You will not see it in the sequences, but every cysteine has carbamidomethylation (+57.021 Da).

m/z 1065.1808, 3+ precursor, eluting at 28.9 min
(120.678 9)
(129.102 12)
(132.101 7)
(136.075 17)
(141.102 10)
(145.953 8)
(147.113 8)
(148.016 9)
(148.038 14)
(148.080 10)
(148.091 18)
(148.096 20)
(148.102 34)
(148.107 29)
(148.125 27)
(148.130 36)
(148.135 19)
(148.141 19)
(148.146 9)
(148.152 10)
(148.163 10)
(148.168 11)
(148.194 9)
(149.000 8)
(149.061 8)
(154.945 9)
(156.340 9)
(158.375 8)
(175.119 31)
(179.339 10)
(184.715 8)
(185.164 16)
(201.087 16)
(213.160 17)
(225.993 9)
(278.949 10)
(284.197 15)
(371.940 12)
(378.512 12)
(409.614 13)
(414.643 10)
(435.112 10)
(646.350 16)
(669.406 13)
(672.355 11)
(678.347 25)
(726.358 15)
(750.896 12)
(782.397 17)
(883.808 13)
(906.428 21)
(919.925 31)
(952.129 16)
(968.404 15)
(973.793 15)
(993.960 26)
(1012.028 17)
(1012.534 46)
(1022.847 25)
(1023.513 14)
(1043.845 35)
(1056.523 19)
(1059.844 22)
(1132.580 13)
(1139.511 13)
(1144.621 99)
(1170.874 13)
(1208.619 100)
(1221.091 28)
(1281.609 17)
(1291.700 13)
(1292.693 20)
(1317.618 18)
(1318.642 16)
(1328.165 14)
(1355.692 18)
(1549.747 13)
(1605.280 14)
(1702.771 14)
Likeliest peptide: VLAEM[Oxidation]GHGDEIIFSDAHFPAHSM[Oxidation]GPQVIR, 0.90
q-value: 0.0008
Protein match: L-fucose mutarotase (fucU, P0AEP0)
Order not fixed by the main ion series: V1-L2, E4-M5, G6-I12, F13-D15, A16-H17, P19-M23, G24-I28
Interpreted peaks:
- 175.119: y(1)
- 185.164: a(2)
- 213.160: b(2)
- 284.197: b(3)
- 646.350: y(12)-CH4SO++
- 669.406: y(6)
- 678.347: y(12)++
- 782.397: y(14)++
- 919.925: b(17)++
- 1023.513: y(9)-NH3
- 1043.845: parent-CH4SO+++
- 1144.621: y(11)-CH4SO
- 1208.619: y(11)
- 1281.609: b(12)
- 1317.618: y(24)++
- 1355.692: y(12)

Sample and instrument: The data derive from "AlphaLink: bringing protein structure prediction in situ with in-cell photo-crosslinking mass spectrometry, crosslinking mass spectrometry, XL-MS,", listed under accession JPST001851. The origin of the sample is Escherichia coli. Digestion enzyme: trypsin. MS/MS acquired on Orbitrap Fusion Lumos.